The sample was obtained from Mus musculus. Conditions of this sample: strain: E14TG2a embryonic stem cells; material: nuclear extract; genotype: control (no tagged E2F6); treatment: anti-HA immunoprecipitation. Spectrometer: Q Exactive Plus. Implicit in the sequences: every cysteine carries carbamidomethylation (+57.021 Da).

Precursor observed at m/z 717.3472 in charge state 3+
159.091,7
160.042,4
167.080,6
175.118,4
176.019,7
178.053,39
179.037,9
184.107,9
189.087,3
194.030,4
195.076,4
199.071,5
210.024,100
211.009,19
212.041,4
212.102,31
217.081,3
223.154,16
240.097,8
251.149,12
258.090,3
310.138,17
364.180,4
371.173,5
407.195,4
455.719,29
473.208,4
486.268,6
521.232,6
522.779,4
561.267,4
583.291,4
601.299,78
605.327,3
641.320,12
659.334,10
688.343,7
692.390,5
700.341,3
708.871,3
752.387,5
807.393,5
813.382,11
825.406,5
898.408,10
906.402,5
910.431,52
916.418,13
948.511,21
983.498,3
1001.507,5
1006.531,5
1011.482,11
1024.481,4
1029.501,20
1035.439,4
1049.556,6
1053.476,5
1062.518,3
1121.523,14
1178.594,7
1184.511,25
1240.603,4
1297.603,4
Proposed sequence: not identified
Neutral mass: 2149.020 Da